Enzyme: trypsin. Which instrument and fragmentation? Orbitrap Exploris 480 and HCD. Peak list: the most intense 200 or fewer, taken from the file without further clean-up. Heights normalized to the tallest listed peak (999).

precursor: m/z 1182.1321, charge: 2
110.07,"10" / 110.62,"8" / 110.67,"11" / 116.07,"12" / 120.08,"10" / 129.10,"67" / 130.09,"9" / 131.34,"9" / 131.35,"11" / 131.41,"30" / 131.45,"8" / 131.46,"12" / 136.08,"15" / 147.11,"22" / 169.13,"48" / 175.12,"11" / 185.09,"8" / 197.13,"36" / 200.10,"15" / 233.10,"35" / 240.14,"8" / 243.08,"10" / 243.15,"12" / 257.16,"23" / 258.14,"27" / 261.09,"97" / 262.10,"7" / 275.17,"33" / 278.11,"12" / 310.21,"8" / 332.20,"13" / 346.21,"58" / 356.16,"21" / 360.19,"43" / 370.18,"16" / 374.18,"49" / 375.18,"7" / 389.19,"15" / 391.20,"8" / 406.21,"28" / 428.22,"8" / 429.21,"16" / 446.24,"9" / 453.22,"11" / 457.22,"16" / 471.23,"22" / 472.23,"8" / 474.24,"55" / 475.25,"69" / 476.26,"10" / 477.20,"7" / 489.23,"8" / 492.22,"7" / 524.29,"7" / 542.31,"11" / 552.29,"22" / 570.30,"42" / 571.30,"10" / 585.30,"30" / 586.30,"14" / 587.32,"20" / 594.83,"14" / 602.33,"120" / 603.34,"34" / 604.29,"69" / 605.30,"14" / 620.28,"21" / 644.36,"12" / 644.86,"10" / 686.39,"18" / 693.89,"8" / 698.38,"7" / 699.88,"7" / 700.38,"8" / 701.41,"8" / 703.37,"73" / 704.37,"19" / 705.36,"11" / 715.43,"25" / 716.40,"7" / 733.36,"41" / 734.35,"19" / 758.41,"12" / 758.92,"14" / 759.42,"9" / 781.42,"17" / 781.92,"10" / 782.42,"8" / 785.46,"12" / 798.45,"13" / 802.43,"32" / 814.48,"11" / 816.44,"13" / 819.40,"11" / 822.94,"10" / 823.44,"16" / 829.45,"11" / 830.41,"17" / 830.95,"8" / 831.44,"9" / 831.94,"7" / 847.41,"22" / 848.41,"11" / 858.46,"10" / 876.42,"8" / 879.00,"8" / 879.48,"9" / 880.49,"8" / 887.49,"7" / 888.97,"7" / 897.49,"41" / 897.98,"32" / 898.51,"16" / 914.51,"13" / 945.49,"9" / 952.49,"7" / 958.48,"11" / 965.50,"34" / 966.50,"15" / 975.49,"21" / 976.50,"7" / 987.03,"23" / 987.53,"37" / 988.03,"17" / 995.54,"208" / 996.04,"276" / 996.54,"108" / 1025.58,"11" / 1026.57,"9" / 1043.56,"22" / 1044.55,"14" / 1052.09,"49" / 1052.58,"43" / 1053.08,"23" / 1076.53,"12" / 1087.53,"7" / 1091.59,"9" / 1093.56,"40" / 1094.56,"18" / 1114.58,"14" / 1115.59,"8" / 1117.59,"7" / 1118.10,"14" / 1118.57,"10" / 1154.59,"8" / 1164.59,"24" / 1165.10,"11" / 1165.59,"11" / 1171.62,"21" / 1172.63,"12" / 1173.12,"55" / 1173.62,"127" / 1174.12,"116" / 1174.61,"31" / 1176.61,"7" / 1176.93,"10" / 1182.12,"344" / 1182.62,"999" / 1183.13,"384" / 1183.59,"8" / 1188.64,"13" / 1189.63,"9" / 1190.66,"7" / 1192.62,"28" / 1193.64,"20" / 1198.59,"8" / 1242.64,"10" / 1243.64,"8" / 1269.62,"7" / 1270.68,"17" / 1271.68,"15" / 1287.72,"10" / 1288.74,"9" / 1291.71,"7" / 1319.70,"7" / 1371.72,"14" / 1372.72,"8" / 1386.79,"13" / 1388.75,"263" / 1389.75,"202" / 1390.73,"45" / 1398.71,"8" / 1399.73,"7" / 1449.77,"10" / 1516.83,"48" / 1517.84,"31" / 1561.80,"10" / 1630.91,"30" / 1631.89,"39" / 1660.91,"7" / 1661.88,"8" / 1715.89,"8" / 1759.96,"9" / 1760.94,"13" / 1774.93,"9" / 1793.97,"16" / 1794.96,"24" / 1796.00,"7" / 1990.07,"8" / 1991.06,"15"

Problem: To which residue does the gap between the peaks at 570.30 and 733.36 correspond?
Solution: Difference 163.06, in line with tyrosine (Y) (residue mass 163.06).

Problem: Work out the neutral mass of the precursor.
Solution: 2362.250 Da; that is (m/z − 1.00728) times 2.

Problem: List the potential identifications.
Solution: EMLPVYNKPVVQYVVEEAQK, probability 0.99

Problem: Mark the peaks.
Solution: 129.10 (y1-H2O), 130.09 (y1-NH3), 136.08 (Y immonium), 147.11 (y1), 169.13 (PV-CO internal), 197.13 (PV internal), 200.10 (AQ internal), 233.10 (a2), 243.08 (b2-H2O), 243.15 (NK internal), 257.16 (y2-H2O), 258.14 (y2-NH3), 261.09 (b2), 262.10 (b2 M+1), 275.17 (y2), 278.11 (YN internal), 310.21 (LPV internal), 346.21 (y3), 356.16 (b3-H2O), 360.19 (PVY internal), 374.18 (b3), 375.18 (b3 M+1), 391.20 (VQY internal), 406.21 (YNK internal), 453.22 (b4-H2O), 471.23 (b4), 472.23 (b4 M+1), 474.24 (PVYN internal), 475.25 (y4), 476.26 (y4 M+1), 542.31 (a5), 552.29 (b5-H2O), 570.30 (b5), 571.30 (b5 M+1), 587.32 (PVVQY internal), 602.33 (PVYNK internal), 603.34 (PVYNK internal M+1), 604.29 (y5), 605.30 (y5 M+1), 686.39 (PVVQYV internal), 699.88 (b12^2+), 700.38 (b12^2+ M+1), 703.37 (y6), 704.37 (y6 M+1), 733.36 (b6), 758.92 (y13^2+), 759.42 (y13^2+ M+1), 781.42 (b13^2+), 781.92 (b13^2+ M+1), 782.42 (b13^2+ M+2), 802.43 (y7), 819.40 (a7), 830.95 (b14^2+), 847.41 (b7), 848.41 (b7 M+1), 888.97 (y15-NH3^2+), 897.49 (y15^2+), 958.48 (b8-NH3), 965.50 (y8), 966.50 (y8 M+1), 975.49 (b8), 976.50 (b8 M+1), 987.03 (y17-NH3^2+), 987.53 (y17-NH3^2+ M+1), 988.03 (y17-NH3^2+ M+2), 995.54 (y17^2+), 996.04 (y17^2+ M+1), 996.54 (y17^2+ M+2), 1043.56 (y18-NH3^2+), 1052.09 (y18^2+), 1076.53 (y9-NH3), 1093.56 (y9), 1094.56 (y9 M+1), 1117.59 (y19^2+), 1118.10 (y19^2+ M+1), 1154.59 (b10-NH3), 1171.62 (b10), 1172.63 (b10 M+1), 1173.12 (parent-H2O^2+), 1173.62 (parent-NH3^2+), 1174.12 (parent-NH3^2+ M+1), 1182.12 (parent^2+), 1192.62 (y10), 1270.68 (b11), 1271.68 (b11 M+1), 1291.71 (y11), 1371.72 (y12-NH3), 1372.72 (y12-NH3 M+1), 1388.75 (y12), 1389.75 (y12 M+1), 1516.83 (y13), 1517.84 (y13 M+1), 1561.80 (b13), 1630.91 (y14), 1660.91 (b14), 1759.96 (b15), 1793.97 (y15), 1794.96 (y15 M+1), 1990.07 (y17), 1991.06 (y17 M+1)